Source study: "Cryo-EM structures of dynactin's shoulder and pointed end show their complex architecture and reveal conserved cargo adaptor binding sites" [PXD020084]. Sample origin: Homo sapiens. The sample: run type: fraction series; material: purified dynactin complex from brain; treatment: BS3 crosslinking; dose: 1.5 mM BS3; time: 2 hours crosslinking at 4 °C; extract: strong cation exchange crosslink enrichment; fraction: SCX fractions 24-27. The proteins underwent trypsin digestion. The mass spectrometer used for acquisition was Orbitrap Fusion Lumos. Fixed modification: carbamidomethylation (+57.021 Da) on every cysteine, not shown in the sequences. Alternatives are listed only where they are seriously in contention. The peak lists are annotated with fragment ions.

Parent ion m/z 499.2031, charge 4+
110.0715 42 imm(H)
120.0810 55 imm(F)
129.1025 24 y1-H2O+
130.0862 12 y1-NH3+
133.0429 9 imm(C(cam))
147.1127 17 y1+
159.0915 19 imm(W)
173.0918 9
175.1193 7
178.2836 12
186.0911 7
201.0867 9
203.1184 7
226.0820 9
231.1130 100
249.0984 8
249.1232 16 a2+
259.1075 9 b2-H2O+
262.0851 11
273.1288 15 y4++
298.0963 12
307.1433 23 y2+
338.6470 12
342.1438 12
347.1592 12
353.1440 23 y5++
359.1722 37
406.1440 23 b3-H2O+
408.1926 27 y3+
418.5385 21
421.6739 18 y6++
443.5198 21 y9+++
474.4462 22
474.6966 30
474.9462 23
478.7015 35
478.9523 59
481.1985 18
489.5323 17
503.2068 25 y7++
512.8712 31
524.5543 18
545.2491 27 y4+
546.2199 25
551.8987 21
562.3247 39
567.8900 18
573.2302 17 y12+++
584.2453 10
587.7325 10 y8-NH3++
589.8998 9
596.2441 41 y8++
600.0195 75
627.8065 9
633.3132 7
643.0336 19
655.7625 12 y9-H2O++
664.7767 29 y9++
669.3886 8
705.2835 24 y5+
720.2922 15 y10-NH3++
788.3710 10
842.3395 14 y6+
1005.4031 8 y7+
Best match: EFM(+15.99)NQHWYHCHTCK
Confidence: 99%
Next best: n/a
Chemical formula: C86H116N26O24S3
Calculated mass: 1992.7818 Da
Mass error: +0.8 ppm
Intensity explained: 42%
Backbone bonds with an ion: 10 of 13
Protein match: E3 ubiquitin-protein ligase UBR4 (UBR4, Q5T4S7)
Protein positions: 1670-1683
Measured neutral mass: 1992.783 Da
Stretches of unproven order: E1-F2, M3-Q5